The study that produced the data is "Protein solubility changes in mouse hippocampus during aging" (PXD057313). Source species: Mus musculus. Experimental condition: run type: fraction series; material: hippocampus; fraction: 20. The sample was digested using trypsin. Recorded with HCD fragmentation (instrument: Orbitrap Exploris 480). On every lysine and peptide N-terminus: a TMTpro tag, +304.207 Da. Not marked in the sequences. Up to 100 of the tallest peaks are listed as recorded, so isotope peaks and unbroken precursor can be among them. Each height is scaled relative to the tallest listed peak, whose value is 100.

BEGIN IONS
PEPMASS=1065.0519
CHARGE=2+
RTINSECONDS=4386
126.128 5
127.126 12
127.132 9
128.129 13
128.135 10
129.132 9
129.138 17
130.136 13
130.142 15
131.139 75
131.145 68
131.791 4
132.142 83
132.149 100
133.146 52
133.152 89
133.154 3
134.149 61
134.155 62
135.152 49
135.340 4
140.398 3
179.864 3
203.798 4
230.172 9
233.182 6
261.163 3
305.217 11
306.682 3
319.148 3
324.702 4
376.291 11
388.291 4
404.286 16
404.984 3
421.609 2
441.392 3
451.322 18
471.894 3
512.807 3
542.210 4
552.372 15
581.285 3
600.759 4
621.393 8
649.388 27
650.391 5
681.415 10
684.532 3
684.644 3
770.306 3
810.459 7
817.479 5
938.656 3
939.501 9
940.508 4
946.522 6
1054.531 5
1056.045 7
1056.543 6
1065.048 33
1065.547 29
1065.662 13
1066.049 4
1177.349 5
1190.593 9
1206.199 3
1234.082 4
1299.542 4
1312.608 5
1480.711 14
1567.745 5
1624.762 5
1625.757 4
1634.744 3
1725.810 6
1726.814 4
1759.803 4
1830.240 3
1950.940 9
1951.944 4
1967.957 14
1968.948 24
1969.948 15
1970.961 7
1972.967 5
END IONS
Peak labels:
| m/z | ion |
|---|---|
| 451.322 | y1 +K |
| 552.372 | y2 +T |
| 681.415 | y3 +E |
| 810.459 | y4 +E |
| 939.501 | y5 +E |
| 1054.531 | y6 +D |
| 1312.608 | y8 +EE |
| 1480.711 | y10 +PA |
| 1567.745 | y11 +S |
| 1624.762 | y12 +G |
| 1725.810 | y13 +T |
| 404.286 | b1 +V |
| 649.388 | b4 +TGS |
| 817.479 | b6 +PA |
| 946.522 | b7 +E |
| 1190.593 | b9 +ED |
| 376.291 | a1 |
| 621.393 | a4 |
| 1056.045 | precursor-H2O^2 |
| 1065.048 | precursor^2 |
| 542.210 | PAEED internal |
| 305.217 | intact tag |
| 126.128 | reporter ion |
| 127.126 | reporter ion |
| 127.132 | reporter ion |
| 128.129 | reporter ion |
| 128.135 | reporter ion |
| 129.132 | reporter ion |
| 129.138 | reporter ion |
| 130.136 | reporter ion |
| 130.142 | reporter ion |
| 131.139 | reporter ion |
| 131.145 | reporter ion |
| 132.142 | reporter ion |
| 132.149 | reporter ion |
| 133.146 | reporter ion |
| 133.152 | reporter ion |
| 133.154 | reporter ion |
| 134.149 | reporter ion |
| 134.155 | reporter ion |
| 135.152 | reporter ion |
| 650.391 | b4 M+1 |
| 940.508 | y5 M+1 |
| 1056.543 | precursor-H2O^2 M+1 |
| 1065.547 | precursor^2 M+1 |
| 1066.049 | precursor^2 M+2 |
| 1625.757 | y12 M+1 |
| 1726.814 | y13 M+1 |
Match: VTGSPAEEDEEETK (confidence 0.99)
Modified residues: only the fixed ones | Molecular formula: C77[13C]14H147N17[15N]4O36 | Calculated monoisotopic mass: 2128.0669 Da | Precursor error: +10.5 ppm | Explained intensity: 84% | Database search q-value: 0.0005 | Organism: Mus musculus